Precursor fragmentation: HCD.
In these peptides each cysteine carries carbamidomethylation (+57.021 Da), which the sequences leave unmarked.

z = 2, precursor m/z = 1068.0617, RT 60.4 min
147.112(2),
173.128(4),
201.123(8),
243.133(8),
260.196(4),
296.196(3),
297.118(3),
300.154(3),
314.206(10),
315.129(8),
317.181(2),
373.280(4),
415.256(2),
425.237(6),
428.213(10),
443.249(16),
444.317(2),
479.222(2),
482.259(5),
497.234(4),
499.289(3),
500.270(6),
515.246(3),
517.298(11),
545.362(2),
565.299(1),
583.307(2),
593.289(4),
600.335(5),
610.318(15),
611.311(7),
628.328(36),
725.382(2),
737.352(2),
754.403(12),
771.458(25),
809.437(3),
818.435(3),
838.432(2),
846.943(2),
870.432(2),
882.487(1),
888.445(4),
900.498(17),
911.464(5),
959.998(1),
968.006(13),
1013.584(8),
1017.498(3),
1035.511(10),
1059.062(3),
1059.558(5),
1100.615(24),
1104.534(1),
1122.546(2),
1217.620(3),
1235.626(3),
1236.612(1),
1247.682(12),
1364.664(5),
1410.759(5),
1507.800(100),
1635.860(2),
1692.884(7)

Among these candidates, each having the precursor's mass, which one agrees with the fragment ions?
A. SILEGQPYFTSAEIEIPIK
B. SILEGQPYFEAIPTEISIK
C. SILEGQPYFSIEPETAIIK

C. The number of matched b and y ions is 21 for A, 21 for B and 30 for C.

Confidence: 99%
Peak annotations:
ion	m/z
y1	147.112
y2	260.196
y3	373.280
y4	444.317
y5	545.362
y7	771.458
y8	900.498
y9	1013.584
y10	1100.615
y11	1247.682
y12	1410.759
y13	1507.800
y13²⁺	754.403
y14	1635.860
y14²⁺	818.435
y15	1692.884
y15²⁺	846.943
y16²⁺	911.464
y17²⁺	968.006
b2	201.123
b3	314.206
b4	443.249
b5	500.270
b6	628.328
b7	725.382
b8	888.445
b9	1035.511
b10	1122.546
b11	1235.626
b12	1364.664
y8-H2O	882.487
y15-NH3²⁺	838.432
b3-H2O	296.196
b4-H2O	425.237
b5-H2O	482.259
b6-H2O	610.318
b8-H2O	870.432
b9-H2O	1017.498
b10-H2O	1104.534
b11-H2O	1217.620
a2	173.128
a4	415.256
a6	600.335
precursor-H2O²⁺	1059.062
precursor-NH3²⁺	1059.558
internal LE	243.133
internal EGQ-H2O	297.118
internal LEG	300.154
internal EGQ	315.129
internal LEGQ	428.213
internal PYFSIE	737.352